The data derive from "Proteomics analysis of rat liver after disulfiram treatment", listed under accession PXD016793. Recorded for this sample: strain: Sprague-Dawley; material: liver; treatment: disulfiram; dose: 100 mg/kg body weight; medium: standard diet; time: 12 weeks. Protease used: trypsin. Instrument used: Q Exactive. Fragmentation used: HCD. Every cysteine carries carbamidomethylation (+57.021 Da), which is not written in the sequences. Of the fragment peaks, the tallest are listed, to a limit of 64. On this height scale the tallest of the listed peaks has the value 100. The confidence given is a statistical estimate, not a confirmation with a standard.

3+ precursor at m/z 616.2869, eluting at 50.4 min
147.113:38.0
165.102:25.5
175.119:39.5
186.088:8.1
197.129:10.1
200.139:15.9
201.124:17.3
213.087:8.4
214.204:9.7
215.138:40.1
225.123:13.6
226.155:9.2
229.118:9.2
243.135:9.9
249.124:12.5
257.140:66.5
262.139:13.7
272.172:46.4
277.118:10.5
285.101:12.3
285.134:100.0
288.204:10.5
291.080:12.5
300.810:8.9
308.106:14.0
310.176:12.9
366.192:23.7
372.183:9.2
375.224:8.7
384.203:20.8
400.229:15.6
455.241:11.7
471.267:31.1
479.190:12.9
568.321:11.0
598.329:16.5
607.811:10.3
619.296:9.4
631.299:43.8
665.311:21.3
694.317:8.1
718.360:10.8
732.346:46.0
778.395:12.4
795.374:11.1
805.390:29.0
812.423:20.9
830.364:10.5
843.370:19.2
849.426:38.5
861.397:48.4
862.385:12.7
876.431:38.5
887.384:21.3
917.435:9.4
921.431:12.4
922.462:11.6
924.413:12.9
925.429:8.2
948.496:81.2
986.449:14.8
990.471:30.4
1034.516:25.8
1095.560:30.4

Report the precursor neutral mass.
From (m/z − 1.00728) × 3 we get 1845.839 Da.

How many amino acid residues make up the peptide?
17 residues in total.

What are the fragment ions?
- 175.119: y1
- 272.172: y2
- 400.229: y3
- 471.267: y4
- 631.299: y5
- 732.346: y6
- 861.397: y7
- 226.155: b2
- 830.364: b8
- 887.384: b9
- 986.449: b10
- 843.370: y7-H2O
- 922.462: b10-CH4SO

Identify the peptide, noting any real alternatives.
KPDLGM[Oxidation]N[Deamidated]GGVETCAQPR
Est. probability: 85%

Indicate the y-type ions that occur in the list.
y1, y2, y3, y4, y5, y6 and y7.

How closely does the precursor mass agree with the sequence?
Using the theoretical m/z of 616.2856, one obtains an error of +2.1 ppm.

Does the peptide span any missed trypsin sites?
Count: 0.